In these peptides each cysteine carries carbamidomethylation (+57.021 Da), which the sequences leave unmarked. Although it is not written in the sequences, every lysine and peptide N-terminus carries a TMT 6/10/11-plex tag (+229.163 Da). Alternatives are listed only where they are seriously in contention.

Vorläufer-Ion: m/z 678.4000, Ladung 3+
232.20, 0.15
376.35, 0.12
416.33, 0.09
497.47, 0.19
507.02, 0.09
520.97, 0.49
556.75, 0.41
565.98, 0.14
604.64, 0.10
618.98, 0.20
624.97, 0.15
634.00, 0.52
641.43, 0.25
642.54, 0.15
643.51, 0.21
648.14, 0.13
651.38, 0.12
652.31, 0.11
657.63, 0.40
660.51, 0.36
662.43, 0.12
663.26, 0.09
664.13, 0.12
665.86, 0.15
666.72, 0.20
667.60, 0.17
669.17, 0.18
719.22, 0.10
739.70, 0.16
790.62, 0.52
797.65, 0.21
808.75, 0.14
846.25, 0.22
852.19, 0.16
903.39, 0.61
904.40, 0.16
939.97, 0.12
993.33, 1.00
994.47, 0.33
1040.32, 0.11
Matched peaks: 790.62 = b6+, 520.97 = b8++, 797.65 = y7+, 666.72 = b11-H2O++, 618.98 = b10++, 497.47 = y9++, 739.70 = b12++, 565.98 = y10++, 662.43 = b4+
Top candidate: GYIVGAIHPVIQPVGQR 0.90
Modifications: only the fixed ones
Calculated mass: 2032.1785 Da
Matched intensity: 24%
Bond coverage: 6 of 16
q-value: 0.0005
Protein's organism: Homo sapiens

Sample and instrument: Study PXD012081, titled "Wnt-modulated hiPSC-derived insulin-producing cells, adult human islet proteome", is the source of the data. The specimen is from Homo sapiens. Recorded for this sample: run type: fraction series; material: hiPSC-derived pancreatic endocrine cells and adult pancreatic islets (mixed in TMT pool); extract: basic pH reversed-phase peptide fraction. Proteins were digested with trypsin. Setup: Orbitrap Fusion, CID. Fragment masses are of low resolution, good to about 0.5 m/z.